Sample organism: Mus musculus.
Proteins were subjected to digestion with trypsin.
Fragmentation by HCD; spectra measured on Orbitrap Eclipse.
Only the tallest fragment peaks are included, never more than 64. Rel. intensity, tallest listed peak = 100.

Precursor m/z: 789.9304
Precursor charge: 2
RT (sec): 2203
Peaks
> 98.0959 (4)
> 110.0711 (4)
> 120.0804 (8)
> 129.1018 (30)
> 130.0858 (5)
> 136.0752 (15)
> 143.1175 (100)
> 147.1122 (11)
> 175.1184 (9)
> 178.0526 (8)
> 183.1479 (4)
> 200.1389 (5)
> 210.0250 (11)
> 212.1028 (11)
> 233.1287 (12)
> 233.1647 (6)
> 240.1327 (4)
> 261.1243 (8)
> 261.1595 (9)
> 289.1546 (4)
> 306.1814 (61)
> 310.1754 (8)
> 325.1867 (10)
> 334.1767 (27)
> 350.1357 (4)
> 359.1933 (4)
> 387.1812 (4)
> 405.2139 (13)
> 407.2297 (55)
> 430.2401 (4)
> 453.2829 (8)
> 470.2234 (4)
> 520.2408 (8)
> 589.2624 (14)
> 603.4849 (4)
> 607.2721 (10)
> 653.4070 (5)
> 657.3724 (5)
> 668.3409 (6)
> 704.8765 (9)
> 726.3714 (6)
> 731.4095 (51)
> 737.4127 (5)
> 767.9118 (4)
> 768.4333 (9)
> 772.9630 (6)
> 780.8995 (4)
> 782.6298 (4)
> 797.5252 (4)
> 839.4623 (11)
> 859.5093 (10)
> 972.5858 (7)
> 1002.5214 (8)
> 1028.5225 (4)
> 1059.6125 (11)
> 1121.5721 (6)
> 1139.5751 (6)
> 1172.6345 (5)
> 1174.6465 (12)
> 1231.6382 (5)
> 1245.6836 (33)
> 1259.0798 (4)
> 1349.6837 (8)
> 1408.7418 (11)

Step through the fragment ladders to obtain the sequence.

The precursor sits at m/z 789.9304 with charge 2+, so the neutral mass is 1577.846 Da.

y series | from C-terminus | start H2O + H+ (19.018):
y1 147.1122: +128.0944 = K
y2 310.1754: +163.0632 = Y
y3 407.2297: +97.0543 = P
y(n) 731.4095: +324.1798 = residues left unassigned
y(n) 859.5093: +128.0998 = K
y(n) 972.5858: +113.0765 = L/I
y(n) 1059.6125: +87.0267 = S
y(n) 1174.6465: +115.0340 = D
y(n) 1245.6836: +71.0371 = A
y(n) 1408.7418: +163.0582 = Y
MH+ minus the last y ion: 170.11 = L/I with the terminal +57.02

From a start of one proton (1.007), the b ions read from the N-terminal end:
b(n) 334.1767: +333.1694 = residues left unassigned
b(n) 405.2139: +71.0372 = A
b(n) 520.2408: +115.0269 = D
b(n) 607.2721: +87.0313 = S
b(n) 1172.6345: +565.3624 = residues left unassigned
From the last b ion to the whole peptide (MH+ - H2O): 388.21 = residues left unassigned

Partial sequence: (cam)-LYADSLK(324.1798 Da)PYK. L = Leu or Ile.

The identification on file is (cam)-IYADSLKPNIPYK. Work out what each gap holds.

PNI accounts for the 324.1798 gap (calc. 324.180).
The peptide's calculated mass is 1577.845 Da.

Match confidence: good
Annotated peaks: [(143.1175, "a1"), (306.1814, "a2"), (407.2297, "y3"), (731.4095, "y6"), (1245.6836, "y11"), (129.1018, "y1-H2O"), (334.1767, "b2"), (136.0752, "immonium Y"), (589.2624, "b5-H2O"), (405.2139, "b3"), (233.1287, "PY-CO internal"), (1174.6465, "y10"), (1059.6125, "y9"), (1408.7418, "y12"), (212.1028, "PN internal"), (147.1122, "y1"), (859.5093, "y7"), (607.2721, "b5"), (325.1867, "PNI internal"), (704.8765, "y12++"), (261.1243, "PY internal"), (520.2408, "b4"), (453.2829, "LKPN internal"), (310.1754, "y2"), (972.5858, "y8"), (130.0858, "y1-NH3"), (1172.6345, "b10"), (350.1357, "YAD internal")]